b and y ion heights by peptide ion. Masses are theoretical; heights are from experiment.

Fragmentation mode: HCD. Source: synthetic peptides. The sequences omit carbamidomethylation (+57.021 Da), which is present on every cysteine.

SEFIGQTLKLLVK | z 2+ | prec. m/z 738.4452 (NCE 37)
147.113/17 [y1]
217.082/100 [b2]
246.181/12 [y2]
359.265/6 [y3]
364.150/43 [b3]
472.349/11 [y4]
477.234/2 [b4]
500.332/6 [y9++]
534.256/1 [b5]
556.874/4 [y10++]
600.444/10 [y5]
630.408/3 [y11++]
662.314/2 [b6]
713.528/6 [y6]
763.362/2 [b7]
814.576/11 [y7]
876.446/2 [b8]
942.635/4 [y8]
999.656/35 [y9]
1112.740/10 [y10]
1117.625/7 [b10]
1230.709/3 [b11]
1259.809/3 [y11]

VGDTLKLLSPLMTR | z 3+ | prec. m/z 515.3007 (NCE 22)
157.097/12 [b2]
175.119/1 [y1]
204.107/1 [y3++]
260.649/1 [y4++]
272.124/5 [b3]
276.167/3 [y2]
307.679/1 [b6++]
309.176/100 [y5++]
352.692/27 [y6++]
364.221/2 [b7++]
373.172/3 [b4]
407.207/20 [y3]
420.763/5 [b8++]
464.279/13 [b9++]
465.776/1 [y8++]
486.256/7 [b5]
512.805/7 [b10++]
520.291/12 [y4]
529.823/5 [y9++]
569.348/2 [b11++]
586.365/5 [y10++]
614.351/2 [b6]
617.344/56 [y5]
634.868/1 [b12++]
636.889/8 [y11++]
685.392/2 [b13++]
694.403/31 [y12++]
704.376/22 [y6]
722.913/58 [y13++]
727.435/11 [b7]
817.460/3 [y7]
840.519/12 [b8]
927.551/24 [b9]
930.544/2 [y8]
1024.604/1 [b10]
1058.639/1 [y9]
1137.688/1 [b11]

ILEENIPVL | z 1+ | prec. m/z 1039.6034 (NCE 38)
227.175/100 [b2]
231.170/12 [y2]
328.223/41 [y3]
356.218/37 [b3]
441.307/5 [y4]
485.261/22 [b4]
599.304/42 [b5]
712.388/9 [b6]

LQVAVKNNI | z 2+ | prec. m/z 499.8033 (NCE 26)
132.102/10 [y1]
242.150/97 [b2]
341.218/15 [b3]
412.255/5 [b4]
434.256/12 [b8++]
488.283/20 [y4]
511.324/4 [b5]
587.351/14 [y5]
658.388/40 [y6]
757.457/100 [y7]
867.505/5 [b8]
885.515/5 [y8]